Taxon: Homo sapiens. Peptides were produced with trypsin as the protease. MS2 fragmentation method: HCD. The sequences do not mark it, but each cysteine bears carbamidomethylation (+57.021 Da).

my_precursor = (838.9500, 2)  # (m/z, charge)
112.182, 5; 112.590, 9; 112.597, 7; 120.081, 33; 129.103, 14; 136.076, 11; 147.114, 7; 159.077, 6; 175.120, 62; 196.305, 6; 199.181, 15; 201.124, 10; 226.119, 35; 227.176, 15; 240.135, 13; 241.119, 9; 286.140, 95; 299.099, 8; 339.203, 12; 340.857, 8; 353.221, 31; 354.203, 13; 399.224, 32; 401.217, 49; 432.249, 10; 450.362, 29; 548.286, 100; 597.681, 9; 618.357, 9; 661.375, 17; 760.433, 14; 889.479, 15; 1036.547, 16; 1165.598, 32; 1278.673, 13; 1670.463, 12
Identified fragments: [(175.120, "y1"), (401.217, "y3"), (548.286, "y4"), (661.375, "y5"), (760.433, "y6"), (889.479, "y7"), (1036.547, "y8"), (1165.598, "y9"), (1278.673, "y10"), (286.140, "b3"), (399.224, "b4"), (199.181, "internal LI-CO"), (227.176, "internal LI"), (120.081, "immonium F")]
Plausible peptides:
* GDLIIEFEVIFPER (99%)
Error: +2.0 ppm | Cleavages seen: 10 of 13 | Neutral mass: 1675.885 Da | Order taken from the database: G1-L3, P12-E13